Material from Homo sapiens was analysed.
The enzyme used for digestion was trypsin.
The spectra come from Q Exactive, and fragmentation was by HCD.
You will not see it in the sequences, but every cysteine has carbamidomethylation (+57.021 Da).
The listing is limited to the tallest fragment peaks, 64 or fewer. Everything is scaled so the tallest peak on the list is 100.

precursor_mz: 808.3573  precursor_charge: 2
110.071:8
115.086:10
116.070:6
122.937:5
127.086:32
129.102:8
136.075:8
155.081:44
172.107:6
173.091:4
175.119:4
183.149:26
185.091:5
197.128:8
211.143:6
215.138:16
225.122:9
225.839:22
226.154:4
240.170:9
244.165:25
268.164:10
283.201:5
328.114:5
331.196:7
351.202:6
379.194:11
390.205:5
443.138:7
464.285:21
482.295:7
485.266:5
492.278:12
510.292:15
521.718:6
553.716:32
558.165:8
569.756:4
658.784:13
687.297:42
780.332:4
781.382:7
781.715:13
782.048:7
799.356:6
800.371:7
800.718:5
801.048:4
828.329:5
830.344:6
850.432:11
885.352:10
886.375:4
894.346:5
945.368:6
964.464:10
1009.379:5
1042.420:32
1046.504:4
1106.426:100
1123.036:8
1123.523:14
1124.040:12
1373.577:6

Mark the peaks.
244.17 y2 +PK
331.20 y3 +S
894.35 y8
1009.38 y9 +D
1106.43 y10 +P
553.72 y10 2+
658.78 y12 2+ +PL
1373.58 y13 +G
687.30 y13 2+
510.29 b5
129.10 y1-H2O
226.15 y2-H2O
485.27 y5-CH4SO
830.34 y8-CH4SO
521.72 y10-CH4SO 2+
225.12 b2-H2O
379.19 b4-H2O
492.28 b5-H2O
215.14 a2
482.30 a5
799.36 parent-H2O 2+
268.16 internal LGP
328.11 internal PDD
443.14 internal PDDD
558.17 internal PDDDD

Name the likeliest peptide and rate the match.
#1 ELGPLPDDDDM[Oxidation]ASPK - 99%

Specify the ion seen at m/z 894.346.
m/z 894.346 is due to y8, that is, the last 8 residues (DDDMASPK), charge 1+.

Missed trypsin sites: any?
No site was missed.